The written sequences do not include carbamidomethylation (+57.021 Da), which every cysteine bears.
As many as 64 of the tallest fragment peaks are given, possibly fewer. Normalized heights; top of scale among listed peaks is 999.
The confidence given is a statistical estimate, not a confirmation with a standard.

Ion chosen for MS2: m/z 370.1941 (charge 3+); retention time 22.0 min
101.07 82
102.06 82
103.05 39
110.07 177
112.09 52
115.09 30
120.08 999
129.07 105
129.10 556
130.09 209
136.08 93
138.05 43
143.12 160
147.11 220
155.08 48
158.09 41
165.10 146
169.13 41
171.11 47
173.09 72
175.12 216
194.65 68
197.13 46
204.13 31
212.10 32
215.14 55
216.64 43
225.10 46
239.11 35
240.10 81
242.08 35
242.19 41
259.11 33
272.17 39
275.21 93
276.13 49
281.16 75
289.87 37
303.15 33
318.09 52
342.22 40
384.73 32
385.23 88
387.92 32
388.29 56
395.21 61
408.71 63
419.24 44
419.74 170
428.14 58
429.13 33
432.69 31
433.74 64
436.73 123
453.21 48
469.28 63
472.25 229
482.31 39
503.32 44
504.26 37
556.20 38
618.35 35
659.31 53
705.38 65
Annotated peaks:
101.07,imm. Q
120.08,imm. F
129.10,y1-H2O
130.09,y1-NH3
147.11,y1
194.65,y3^2+
259.11,b2-NH3
275.21,y2
276.13,b2
318.09,SDD internal
388.29,y3
408.71,y7-NH3^2+
472.25,y8-H2O^2+
503.32,y4
618.35,y5
705.38,y6
Candidate: FQQSDDLKK
Confidence: very high, 99%
Chemical formula: C48H77N13O17; Calculated mass: 1107.5560 Da; Intensity explained: 48%; Backbone bonds with an ion: 7 of 8; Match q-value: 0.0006; Protein match: Prolyl 3-hydroxylase OGFOD1 (OGFOD1, Q8N543); Residues: 98-106; Order taken from the database: F1-Q2

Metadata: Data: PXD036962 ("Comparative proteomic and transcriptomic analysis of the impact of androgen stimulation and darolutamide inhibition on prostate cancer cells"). The origin of the sample is Homo sapiens. Sample details: strain: VCaP; material: prostate cancer cell line. Protease used: trypsin. The measurements used Q Exactive Plus as the mass spectrometer and HCD for fragmentation.